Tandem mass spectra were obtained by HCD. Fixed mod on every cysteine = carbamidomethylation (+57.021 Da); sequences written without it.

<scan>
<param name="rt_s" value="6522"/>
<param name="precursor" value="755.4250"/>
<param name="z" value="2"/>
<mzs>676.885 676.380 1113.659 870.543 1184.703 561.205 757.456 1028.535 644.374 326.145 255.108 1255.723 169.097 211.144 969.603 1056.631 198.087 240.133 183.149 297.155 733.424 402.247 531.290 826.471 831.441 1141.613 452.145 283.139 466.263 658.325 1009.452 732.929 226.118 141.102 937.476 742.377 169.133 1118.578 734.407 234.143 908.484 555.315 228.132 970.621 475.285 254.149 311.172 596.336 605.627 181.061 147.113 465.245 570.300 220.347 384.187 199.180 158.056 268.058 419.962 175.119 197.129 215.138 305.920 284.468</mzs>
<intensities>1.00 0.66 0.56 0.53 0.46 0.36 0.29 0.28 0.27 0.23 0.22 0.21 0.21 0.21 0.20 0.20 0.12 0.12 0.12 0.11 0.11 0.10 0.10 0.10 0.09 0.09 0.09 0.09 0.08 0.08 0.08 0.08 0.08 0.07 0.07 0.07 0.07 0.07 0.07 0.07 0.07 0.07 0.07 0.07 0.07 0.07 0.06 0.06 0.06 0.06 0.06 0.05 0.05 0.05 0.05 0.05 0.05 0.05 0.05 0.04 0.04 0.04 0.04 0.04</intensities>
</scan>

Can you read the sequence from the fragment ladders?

The precursor is at m/z 755.4250, its charge is 2+, and its neutral mass is 1508.835 Da.

For the y series, read from the C-terminus and start from water plus a proton (19.018):
y1 175.119: +156.101 = R
y3 402.247: +227.128 = a mass that would fit A + R, or L/I + N, or Q + V
y4 531.290: +129.043 = E
y5 644.374: +113.084 = L/I
y6 757.456: +113.082 = L/I
y7 870.543: +113.087 = L/I
y8 969.603: +99.060 = V
y9 1056.631: +87.028 = S
y10 1113.659: +57.028 = G
y11 1184.703: +71.044 = A
y12 1255.723: +71.020 = A
Interval from the last y ion to the full peptide (MH+): 254.12 = an unresolved gap

b ladder from the N-terminus, baseline proton = 1.007:
b1 158.056: +157.049 = N with the terminal +43.01
b2 255.108: +97.052 = P
b3 326.145: +71.037 = A

Putting the steps together: (+43.01)-NPAAGSVLLLE<gap 227.128>R. This is not a full sequence. Read L as L or I.

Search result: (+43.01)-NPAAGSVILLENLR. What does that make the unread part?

- NL: calculated 227.127, observed 227.128
Calculated mass 1508.831 Da; observed 1508.835 Da.

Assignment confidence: very high, 99%
Fragment matches: y1 +R = 175.12; y3 +NL = 402.25; y4 +E = 531.29; y5 +L = 644.37; y6 +L = 757.46; y7 +I = 870.54; y8 +V = 969.60; y9 +S = 1056.63; y10 +G = 1113.66; y11 +A = 1184.70; y12 +A = 1255.72; y13^2 +P = 676.89; b1 +(+43.01)-N = 158.06; b2 +P = 255.11; b3 +A = 326.15; internal PA-CO = 141.10; internal PA = 169.10; internal NL = 228.13; internal PAA = 240.13; internal PAAG = 297.16; internal PAAGS = 384.19